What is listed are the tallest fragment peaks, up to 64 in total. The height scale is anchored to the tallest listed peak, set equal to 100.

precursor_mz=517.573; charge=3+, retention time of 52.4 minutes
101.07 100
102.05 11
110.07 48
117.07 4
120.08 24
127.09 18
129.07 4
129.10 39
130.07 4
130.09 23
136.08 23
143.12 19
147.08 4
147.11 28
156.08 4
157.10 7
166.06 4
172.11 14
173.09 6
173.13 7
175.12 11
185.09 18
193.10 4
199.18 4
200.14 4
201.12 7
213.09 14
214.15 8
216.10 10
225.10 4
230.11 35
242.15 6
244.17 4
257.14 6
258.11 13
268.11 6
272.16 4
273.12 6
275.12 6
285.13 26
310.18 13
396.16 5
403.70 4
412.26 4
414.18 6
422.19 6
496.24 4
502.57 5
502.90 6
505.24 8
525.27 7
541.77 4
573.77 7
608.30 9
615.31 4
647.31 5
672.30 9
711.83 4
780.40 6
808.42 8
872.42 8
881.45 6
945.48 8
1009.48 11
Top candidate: [Carbamidomethyl]-AEFHHSIM[Oxidation]SQYK - favoured, 80%
Annotated peaks: 101.07 = a1, 110.07 = immonium H, 129.10 = y1-H2O, 230.11 = a2, 147.11 = y1, 285.13 = int. FH, 120.08 = immonium F, 130.09 = y1-NH3, 136.08 = immonium Y, 310.18 = y2, 258.11 = b2, 102.05 = immonium E, 1009.48 = y8, 216.10 = int. SQ, 672.30 = y5, 608.30 = y5-CH4SO, 872.42 = y7, 505.24 = y8 2+, 808.42 = y7-CH4SO, 945.48 = y8-CH4SO, 525.27 = y4, 573.77 = y9 2+, 173.13 = int. SI-CO, 201.12 = int. SI, 257.14 = int. FH-CO, 275.12 = int. HH, 422.19 = int. FHH, 414.18 = int. EFH, 647.31 = y10 2+, 396.16 = int. EFH-H2O, 129.07 = b1, 541.77 = y9-CH4SO 2+, 711.83 = y11 2+, 147.08 = y2-NH3 2+, 496.24 = y8-H2O 2+, 225.10 = int. HS, 615.31 = y10-CH4SO 2+

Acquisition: Taxonomy: Homo sapiens. Sample conditions: material: skin stratum corneum (tape strip); clinical group: actinic keratosis lesion. The protein sample was treated with trypsin for digestion. The spectra come from Q Exactive, and fragmentation was by HCD.